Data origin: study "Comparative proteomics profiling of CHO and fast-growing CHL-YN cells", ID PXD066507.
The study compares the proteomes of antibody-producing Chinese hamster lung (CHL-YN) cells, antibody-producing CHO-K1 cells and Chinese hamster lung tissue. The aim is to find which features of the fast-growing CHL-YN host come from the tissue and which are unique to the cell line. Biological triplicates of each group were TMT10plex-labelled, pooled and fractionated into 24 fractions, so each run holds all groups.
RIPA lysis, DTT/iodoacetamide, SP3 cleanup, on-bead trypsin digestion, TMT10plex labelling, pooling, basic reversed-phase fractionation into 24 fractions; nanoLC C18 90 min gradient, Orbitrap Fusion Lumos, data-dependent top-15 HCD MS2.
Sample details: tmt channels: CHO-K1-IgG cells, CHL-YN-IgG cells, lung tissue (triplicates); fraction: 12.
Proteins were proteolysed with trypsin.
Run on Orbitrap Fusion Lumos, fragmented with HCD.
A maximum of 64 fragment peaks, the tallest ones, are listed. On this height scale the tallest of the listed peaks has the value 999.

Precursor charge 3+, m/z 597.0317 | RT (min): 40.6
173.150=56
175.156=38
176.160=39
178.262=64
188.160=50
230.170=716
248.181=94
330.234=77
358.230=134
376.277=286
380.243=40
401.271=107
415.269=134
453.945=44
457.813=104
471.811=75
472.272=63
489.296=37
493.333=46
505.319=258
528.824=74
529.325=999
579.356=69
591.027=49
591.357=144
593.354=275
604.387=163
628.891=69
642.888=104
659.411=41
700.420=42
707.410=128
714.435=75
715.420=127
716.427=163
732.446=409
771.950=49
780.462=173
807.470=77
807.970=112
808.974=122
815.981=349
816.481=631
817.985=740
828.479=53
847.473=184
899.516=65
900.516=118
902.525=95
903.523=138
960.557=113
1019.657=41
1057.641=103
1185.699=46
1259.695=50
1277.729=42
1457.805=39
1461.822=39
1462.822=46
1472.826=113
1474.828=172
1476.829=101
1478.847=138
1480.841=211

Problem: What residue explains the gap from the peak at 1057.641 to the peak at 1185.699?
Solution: Delta = 128.058; match: glutamine (Q) (residue mass 128.059).

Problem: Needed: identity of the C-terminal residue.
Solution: Lysine (K).

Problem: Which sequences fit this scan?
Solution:
- (tmt)-QNK(tmt)LDQVEK(tmt), confident

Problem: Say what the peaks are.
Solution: 230.170 -> tag ion | 330.234 -> a(1) | 358.230 -> b(1) | 376.277 -> y(1) | 415.269 -> b(3)++ | 471.811 -> b(4)++ | 472.272 -> b(2) | 505.319 -> y(2) | 529.325 -> b(5)++ | 591.027 -> prec-H2O+++ | 591.357 -> prec-NH3+++ | 593.354 -> b(6)++ | 604.387 -> y(3) | 642.888 -> b(7)++ | 659.411 -> y(7)++ | 700.420 -> int. NK(tmt)LD | 707.410 -> b(8)++ | 714.435 -> y(4)-H2O | 715.420 -> y(4)-NH3 | 716.427 -> y(8)++ | 732.446 -> y(4) | 847.473 -> y(5) | 960.557 -> y(6) | 1057.641 -> b(5) | 1185.699 -> b(6)

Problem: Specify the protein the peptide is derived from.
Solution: ATP synthase peripheral stalk subunit OSCP, mitochondrial (Atp5po, A0A9J7FYF9), residues 95 to 103 (other genes whose proteins hold it: 2).

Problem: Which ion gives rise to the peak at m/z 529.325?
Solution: For m/z 529.325, the assignment is b(5)++: the first 5 residues (QNKLD), charge 2+.